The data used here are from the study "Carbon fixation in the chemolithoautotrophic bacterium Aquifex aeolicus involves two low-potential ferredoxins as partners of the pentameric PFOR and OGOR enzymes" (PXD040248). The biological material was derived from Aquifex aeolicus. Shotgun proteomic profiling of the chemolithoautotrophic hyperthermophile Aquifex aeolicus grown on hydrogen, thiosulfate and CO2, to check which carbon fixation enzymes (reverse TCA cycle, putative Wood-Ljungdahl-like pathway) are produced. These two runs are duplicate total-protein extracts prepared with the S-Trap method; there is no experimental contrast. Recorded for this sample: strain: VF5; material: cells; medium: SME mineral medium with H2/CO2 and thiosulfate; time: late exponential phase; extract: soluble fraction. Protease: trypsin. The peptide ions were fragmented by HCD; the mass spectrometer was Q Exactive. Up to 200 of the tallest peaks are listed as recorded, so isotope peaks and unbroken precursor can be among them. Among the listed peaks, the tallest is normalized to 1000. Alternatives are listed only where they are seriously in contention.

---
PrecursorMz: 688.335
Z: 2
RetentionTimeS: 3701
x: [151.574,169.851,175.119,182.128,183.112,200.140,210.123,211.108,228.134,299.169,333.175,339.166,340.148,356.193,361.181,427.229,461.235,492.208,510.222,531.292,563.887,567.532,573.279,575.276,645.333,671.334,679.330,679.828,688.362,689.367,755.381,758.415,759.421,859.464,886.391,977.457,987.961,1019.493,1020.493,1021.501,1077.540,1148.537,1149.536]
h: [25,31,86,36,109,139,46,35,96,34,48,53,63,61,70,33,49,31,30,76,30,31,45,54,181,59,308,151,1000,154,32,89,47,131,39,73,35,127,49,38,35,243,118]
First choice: QVEC[Carbamidomethyl]TINGIGER
Estimated confidence: 0.99
Chemical formula: C55H94N18O21S
Calculated mass: 1374.6562 Da
Bonds covered: 8 of 11
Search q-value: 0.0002
Protein match: 2-isopropylmalate synthase (leuA, O67862)
Protein positions: 224-235
Precursor neutral mass: 1374.655 Da
Order not shown by the fragments: Q1-V2, G8-I9, G10-E11
Assignments: precursor-18^2+ (679.330); y10 (1148.537); y6 (645.333); precursor-18^2+ M+1 (679.828); a2 (200.140); y8 (859.464); y9 (1019.493); y10 M+1 (1149.536); b2 (228.134); y7 (758.415); y1 (175.119); y5 (531.292); y3 (361.181); b3-17 (340.148); b3-18 (339.166); y9 M+1 (1020.493); y7 M+1 (759.421); b2-18 (210.123); y9 M+2 (1021.501); b2-17 (211.108)